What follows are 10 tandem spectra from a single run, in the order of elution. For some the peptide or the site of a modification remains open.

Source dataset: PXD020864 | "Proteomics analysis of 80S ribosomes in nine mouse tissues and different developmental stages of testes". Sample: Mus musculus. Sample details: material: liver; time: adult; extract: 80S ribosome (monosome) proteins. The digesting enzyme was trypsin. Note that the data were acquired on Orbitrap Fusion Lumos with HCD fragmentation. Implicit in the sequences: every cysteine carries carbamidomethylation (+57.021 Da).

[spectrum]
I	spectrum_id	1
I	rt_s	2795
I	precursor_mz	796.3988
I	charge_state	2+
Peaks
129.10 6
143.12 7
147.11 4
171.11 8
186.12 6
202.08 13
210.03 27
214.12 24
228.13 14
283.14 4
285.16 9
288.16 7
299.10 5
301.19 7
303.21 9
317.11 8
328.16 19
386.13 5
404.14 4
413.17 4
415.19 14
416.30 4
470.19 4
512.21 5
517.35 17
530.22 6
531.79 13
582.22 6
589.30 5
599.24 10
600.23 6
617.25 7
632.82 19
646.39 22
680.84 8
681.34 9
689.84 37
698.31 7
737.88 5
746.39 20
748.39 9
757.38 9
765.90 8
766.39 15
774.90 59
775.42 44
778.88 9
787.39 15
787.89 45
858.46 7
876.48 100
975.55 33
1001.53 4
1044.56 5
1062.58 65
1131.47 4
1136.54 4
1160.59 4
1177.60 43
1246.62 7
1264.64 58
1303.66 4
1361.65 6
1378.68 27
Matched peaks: 129.10 (y1-H2O) | 147.11 (y1) | 186.12 (a2) | 202.08 (int. NS) | 214.12 (b2) | 228.13 (int. LN) | 288.16 (int. SVT) | 299.10 (int. NSD-H2O) | 303.21 (y2) | 317.11 (int. NSD) | 328.16 (b3) | 404.14 (int. NSDS) | 415.19 (b4) | 416.30 (y3) | 512.21 (b5-H2O) | 517.35 (y4) | 530.22 (b5) | 531.79 (y9++) | 589.30 (y10++) | 599.24 (b6-H2O) | 600.23 (b6-NH3) | 617.25 (b6) | 632.82 (y11++) | 646.39 (y5) | 680.84 (y12-H2O++) | 681.34 (y12-NH3++) | 689.84 (y12++) | 698.31 (b7-H2O) | 737.88 (y13-NH3++) | 746.39 (y13++) | 787.39 (precursor-H2O++) | 787.89 (precursor-NH3++) | 858.46 (y7-H2O) | 876.48 (y7) | 975.55 (y8) | 1044.56 (y9-H2O) | 1062.58 (y9) | 1160.59 (y10-NH3) | 1177.60 (y10) | 1246.62 (y11-H2O) | 1264.64 (y11) | 1361.65 (y12-NH3) | 1378.68 (y12)
Best match: [Carbamyl]-GLNSDSVTEETLRK, probability 85%; anything else, probability 15%
PTMs: carbamylation on the N-terminus | Bonds covered: 12 of 13 | Measured neutral mass: 1590.783 Da | Order not fixed by the main ion series: T8-E9

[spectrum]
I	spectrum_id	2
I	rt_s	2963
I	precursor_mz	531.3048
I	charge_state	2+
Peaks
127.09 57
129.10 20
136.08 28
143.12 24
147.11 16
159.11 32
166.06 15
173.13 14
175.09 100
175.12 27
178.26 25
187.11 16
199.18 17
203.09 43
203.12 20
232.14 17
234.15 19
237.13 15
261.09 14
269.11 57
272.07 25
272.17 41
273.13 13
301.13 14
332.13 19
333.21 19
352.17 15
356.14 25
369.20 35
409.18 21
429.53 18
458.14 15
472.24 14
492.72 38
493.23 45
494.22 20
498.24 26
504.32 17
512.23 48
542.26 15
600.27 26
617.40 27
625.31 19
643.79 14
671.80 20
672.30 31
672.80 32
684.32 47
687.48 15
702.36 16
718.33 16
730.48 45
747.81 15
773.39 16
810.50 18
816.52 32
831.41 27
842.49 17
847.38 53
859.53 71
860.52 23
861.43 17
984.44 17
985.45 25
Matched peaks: 129.10 (y1-H2O) | 147.11 (y1) | 175.09 (a2) | 203.09 (b2) | 234.15 (y2) | 332.13 (b3) | 333.21 (y3) | 504.32 (y4) | 617.40 (y5) | 730.48 (y6) | 842.49 (y7-NH3) | 859.53 (y7)
Best match: AMELLK[Carbamyl]VSK, probability 90%
PTMs: carbamylation on K6 | Bonds covered: 7 of 8 | Measured neutral mass: 1060.595 Da | Order not fixed by the main ion series: A1-M2

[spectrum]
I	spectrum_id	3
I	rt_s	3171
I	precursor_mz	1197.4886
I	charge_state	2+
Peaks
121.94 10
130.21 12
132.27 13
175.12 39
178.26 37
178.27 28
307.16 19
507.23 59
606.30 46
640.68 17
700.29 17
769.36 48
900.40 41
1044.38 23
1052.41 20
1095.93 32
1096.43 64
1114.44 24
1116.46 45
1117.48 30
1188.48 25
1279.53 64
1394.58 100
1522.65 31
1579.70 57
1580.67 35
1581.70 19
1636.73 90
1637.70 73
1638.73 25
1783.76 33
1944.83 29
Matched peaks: 175.12 (y1) | 507.23 (y4) | 606.30 (y5) | 769.36 (y6) | 900.40 (y7) | 1052.41 (y17++) | 1095.93 (y18++) | 1096.43 (y18++ M+1) | 1116.46 (y9) | 1188.48 (precursor-NH3++) | 1279.53 (y10) | 1394.58 (y11) | 1522.65 (y12) | 1579.70 (y13) | 1783.76 (y15)
Best match: TTSCCFGGKDYSEMYVTCAR as its M+1 isotope, probability 99%
PTMs: only the fixed ones | Bonds covered: 13 of 19 | Measured neutral mass: 2392.963 Da (M+1 peak) | Order not fixed by the main ion series: F6-G7, S12-E13, T17-A19

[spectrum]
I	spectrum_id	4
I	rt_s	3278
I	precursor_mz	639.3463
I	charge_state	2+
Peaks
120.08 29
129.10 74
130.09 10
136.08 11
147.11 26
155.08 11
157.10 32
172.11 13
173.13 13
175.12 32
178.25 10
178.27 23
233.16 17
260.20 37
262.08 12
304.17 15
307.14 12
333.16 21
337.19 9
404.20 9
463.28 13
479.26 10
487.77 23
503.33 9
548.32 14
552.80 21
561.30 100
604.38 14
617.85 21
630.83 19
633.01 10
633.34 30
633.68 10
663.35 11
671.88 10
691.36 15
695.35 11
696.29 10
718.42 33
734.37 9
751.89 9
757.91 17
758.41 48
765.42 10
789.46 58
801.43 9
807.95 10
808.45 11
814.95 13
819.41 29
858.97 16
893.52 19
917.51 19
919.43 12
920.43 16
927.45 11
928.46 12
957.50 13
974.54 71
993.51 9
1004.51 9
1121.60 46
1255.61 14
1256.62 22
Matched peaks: 120.08 (imm. F) | 129.10 (a1) | 157.10 (b1) | 175.12 (y1) | 304.17 (b2) | 333.16 (int. FGQ) | 479.26 (y9-NH3++) | 487.77 (y9++) | 503.33 (y4) | 552.80 (y10-NH3++) | 561.30 (y10++) | 604.38 (y5) | 630.83 (precursor-NH3++) | 718.42 (y6) | 789.46 (y7) | 917.51 (y8) | 957.50 (y9-NH3) | 974.54 (y9) | 1121.60 (y10)
Best match: [Carbamyl]-IFGQANTSLKR, probability 80%; anything else, probability 20%
Measured neutral mass: 1276.678 Da

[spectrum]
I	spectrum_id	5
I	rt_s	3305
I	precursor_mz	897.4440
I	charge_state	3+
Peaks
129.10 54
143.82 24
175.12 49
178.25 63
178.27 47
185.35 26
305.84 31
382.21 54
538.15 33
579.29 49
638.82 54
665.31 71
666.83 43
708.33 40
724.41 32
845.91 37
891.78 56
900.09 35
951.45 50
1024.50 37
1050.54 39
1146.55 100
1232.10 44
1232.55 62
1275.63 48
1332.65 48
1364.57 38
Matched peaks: 175.12 (y1) | 382.21 (b4-NH3) | 579.29 (y4) | 666.83 (y11++) | 708.33 (y5) | 951.45 (y7) | 1275.63 (y10) | 1332.65 (y11)
Best match: KVGNPFELDTQQGPQVDKEQFER as its M+1 isotope, probability 40%; KVGNPFELDTQQ[Deamidated]GPQVDKEQFER, probability 30%; KVGNPFELDTQ[Deamidated]QGPQVDKEQFER, probability 15%
Measured neutral mass: 2689.310 Da (M+1 peak)

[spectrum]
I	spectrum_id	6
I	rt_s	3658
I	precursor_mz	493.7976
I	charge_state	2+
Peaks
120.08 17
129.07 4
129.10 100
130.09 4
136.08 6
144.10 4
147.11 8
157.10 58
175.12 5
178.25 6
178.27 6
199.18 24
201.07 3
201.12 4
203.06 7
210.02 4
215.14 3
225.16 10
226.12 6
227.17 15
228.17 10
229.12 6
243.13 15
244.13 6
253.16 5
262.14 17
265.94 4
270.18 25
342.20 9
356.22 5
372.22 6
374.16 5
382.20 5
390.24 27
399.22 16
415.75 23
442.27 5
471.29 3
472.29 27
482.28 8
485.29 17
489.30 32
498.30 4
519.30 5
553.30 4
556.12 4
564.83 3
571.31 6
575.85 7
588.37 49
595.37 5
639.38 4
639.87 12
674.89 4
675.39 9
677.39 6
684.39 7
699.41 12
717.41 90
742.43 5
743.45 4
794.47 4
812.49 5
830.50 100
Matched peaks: 129.10 (a1) | 130.09 (y1-NH3) | 147.11 (y1) | 157.10 (b1) | 201.12 (int. EV-CO) | 215.14 (int. LE-CO) | 228.17 (int. VK) | 229.12 (int. EV) | 243.13 (int. LE) | 244.13 (y2-H2O) | 262.14 (y2) | 270.18 (b2) | 342.20 (int. LEV) | 372.22 (y3-H2O) | 390.24 (y3) | 399.22 (b3) | 415.75 (y7++) | 442.27 (int. VVKD) | 471.29 (y4-H2O) | 485.29 (precursor-NH3++) | 489.30 (y4) | 588.37 (y5) | 717.41 (y6) | 812.49 (y7-H2O) | 830.50 (y7)
Best match: [Carbamyl]-ILEVVKDK, probability 85%; anything else, probability 15%
PTMs: carbamylation on the N-terminus | Bonds covered: 7 of 7 | Measured neutral mass: 985.581 Da | Order not fixed by the main ion series: none

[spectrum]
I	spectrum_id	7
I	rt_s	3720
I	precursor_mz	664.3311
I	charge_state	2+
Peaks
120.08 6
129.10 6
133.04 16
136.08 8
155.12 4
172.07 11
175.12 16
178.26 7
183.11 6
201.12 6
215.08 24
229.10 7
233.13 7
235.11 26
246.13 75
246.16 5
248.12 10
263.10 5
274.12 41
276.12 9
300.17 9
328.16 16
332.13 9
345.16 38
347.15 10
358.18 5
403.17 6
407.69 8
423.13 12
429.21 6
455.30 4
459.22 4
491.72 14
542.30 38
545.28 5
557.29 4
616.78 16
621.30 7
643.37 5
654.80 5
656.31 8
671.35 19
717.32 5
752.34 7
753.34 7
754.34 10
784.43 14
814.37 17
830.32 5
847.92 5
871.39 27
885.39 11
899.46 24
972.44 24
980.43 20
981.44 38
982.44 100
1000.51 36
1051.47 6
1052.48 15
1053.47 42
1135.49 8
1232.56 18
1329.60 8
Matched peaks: 175.12 (y1) | 215.08 (b2) | 300.17 (a3) | 328.16 (b3) | 429.21 (b4) | 542.30 (y5) | 671.35 (y6) | 784.43 (y7) | 899.46 (y8) | 980.43 (b9-NH3) | 1000.51 (y9)
Best match: [Carbamyl]-GNLTDLEPNGVR, probability 85%; anything else, probability 15%
PTMs: carbamylation on the N-terminus | Bonds covered: 7 of 11 | Measured neutral mass: 1326.648 Da | Order not fixed by the main ion series: G1-N2, P8-V11

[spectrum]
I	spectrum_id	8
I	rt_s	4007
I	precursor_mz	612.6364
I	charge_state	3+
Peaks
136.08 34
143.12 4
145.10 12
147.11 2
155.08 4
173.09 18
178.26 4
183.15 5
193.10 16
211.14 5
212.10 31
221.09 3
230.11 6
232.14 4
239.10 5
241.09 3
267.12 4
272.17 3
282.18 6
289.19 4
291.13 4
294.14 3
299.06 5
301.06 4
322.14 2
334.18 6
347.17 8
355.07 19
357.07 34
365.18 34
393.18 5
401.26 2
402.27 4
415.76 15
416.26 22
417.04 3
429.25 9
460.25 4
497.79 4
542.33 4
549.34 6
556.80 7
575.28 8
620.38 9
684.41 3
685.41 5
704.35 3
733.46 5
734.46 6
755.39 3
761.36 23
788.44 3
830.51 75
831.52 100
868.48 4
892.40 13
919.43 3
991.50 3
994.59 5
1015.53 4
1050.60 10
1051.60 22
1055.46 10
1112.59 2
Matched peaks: no ion series assigned
Best match: no peptide assigned
Measured neutral mass: 1834.887 Da

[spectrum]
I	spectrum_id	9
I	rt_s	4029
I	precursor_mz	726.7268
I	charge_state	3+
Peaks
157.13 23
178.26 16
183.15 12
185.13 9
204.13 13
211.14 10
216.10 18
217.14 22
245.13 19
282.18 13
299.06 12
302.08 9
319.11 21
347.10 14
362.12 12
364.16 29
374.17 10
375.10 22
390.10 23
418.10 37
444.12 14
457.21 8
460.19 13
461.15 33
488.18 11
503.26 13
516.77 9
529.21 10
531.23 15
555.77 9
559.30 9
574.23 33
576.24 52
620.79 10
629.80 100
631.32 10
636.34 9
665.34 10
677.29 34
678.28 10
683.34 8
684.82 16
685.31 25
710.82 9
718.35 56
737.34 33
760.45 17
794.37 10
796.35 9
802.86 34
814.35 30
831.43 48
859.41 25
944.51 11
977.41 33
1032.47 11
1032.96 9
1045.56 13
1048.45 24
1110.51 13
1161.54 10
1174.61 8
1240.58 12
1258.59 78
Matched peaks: 157.13 (a2) | 185.13 (b2) | 204.13 (y2) | 282.18 (b3) | 503.26 (y5) | 631.32 (y6) | 718.35 (y7) | 760.45 (b7) | 831.43 (y8) | 944.51 (y9) | 1045.56 (y10) | 1174.61 (y11)
Best match: ALPGHLK[Carbamyl]PFETLLSQNQGGK, probability 75%; [Carbamyl]-ALPGHLKPFETLLSQNQGGK, probability 5%; anything else, probability 20%
Localization is not certain.
Measured neutral mass: 2177.159 Da

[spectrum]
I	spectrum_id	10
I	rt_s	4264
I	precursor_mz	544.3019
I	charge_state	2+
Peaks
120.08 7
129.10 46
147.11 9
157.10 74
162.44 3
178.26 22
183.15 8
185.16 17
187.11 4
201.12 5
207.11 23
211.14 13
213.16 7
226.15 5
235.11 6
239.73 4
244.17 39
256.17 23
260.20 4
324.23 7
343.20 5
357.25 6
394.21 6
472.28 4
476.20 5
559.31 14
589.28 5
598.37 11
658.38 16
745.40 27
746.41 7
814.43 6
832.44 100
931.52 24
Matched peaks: 129.10 (a1) | 147.11 (y1) | 157.10 (b1) | 183.15 (int. LP-CO) | 187.11 (int. VS) | 211.14 (int. LP) | 226.15 (y2-H2O) | 244.17 (y2) | 256.17 (b2) | 343.20 (b3) | 357.25 (y3) | 472.28 (y4) | 559.31 (y5) | 658.38 (y6) | 745.40 (y7) | 814.43 (y8-H2O) | 832.44 (y8) | 931.52 (y9)
Best match: [Carbamyl]-LVSSVSDLPK, probability 90%
PTMs: carbamylation on the N-terminus | Bonds covered: 9 of 9 | Measured neutral mass: 1086.589 Da | Order not fixed by the main ion series: none